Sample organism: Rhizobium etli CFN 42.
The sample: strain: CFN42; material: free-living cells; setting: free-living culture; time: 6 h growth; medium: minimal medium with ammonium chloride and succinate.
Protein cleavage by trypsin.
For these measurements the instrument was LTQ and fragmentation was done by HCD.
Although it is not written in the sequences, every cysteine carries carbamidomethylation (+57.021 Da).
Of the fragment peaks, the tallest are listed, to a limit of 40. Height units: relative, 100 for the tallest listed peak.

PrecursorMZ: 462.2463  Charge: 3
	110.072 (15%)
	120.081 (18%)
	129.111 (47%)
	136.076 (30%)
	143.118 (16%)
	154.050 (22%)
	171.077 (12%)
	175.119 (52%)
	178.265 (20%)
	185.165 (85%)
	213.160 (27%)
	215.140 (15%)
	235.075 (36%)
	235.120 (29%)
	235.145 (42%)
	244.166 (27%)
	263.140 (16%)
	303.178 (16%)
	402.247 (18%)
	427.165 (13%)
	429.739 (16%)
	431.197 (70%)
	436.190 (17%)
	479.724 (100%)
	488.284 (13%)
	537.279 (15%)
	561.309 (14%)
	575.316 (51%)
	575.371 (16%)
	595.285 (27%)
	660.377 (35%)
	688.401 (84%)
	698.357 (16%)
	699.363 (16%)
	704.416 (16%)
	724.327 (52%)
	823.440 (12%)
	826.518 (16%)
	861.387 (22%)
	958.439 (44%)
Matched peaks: 110.072: Imm-H | 120.081: Imm-F | 175.119: y1 | 185.165: a2 | 213.160: b2 | 215.140: internal LT | 235.120: internal PH | 431.197: y7++ | 479.724: y8++ | 595.285: y5 | 724.327: y6 | 861.387: y7 | 958.439: y8
Proposed peptide: LVLTPHEGEFSR, near certain
Precursor error: +1.7 ppm
Share of listed intensity explained: 46%
Backbone bonds with an ion: 6 of 11
Protein: Bifunctional NAD(P)H-hydrate repair enzyme (nnrE, Q2K8E8)
Residues: 354-365
Organism: Rhizobium etli